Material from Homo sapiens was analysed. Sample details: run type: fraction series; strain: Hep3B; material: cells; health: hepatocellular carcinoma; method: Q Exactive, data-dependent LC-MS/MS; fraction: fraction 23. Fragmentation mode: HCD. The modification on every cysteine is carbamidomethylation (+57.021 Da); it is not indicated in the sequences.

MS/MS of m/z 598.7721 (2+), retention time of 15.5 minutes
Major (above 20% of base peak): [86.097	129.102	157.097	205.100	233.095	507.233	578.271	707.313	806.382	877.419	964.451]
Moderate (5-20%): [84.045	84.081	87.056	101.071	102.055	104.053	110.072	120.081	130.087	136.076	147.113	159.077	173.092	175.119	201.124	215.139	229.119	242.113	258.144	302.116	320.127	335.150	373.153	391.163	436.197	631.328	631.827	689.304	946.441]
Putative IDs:
#1 TMSAVEAATCR, 99%
Chemical formula: C46H81N15O18S2 | Theoretical neutral mass: 1195.5325 Da | Share of listed intensity explained: 69% | Backbone bonds with an ion: 9 of 10 | From protein: Pyrroline-5-carboxylate reductase 3 (PYCR3, Q53H96) | Location: 257-267 | Neutral mass: 1195.530 Da | Order taken from the database: T1-M2
Labelled peaks:
| m/z | ion |
|---|---|
| 84.045 | immonium E-H2O |
| 102.055 | immonium E |
| 104.053 | immonium M |
| 159.077 | internal SA |
| 173.092 | internal AT |
| 175.119 | y1 |
| 201.124 | internal VE-CO |
| 205.100 | a2 |
| 229.119 | internal VE |
| 233.095 | b2 |
| 258.144 | internal SAV |
| 302.116 | b3-H2O |
| 320.127 | b3 |
| 335.150 | y2 |
| 373.153 | b4-H2O |
| 391.163 | b4 |
| 436.197 | y3 |
| 507.233 | y4 |
| 578.271 | y5 |
| 689.304 | y6-H2O |
| 707.313 | y6 |
| 806.382 | y7 |
| 877.419 | y8 |
| 946.441 | y9-H2O |
| 964.451 | y9 |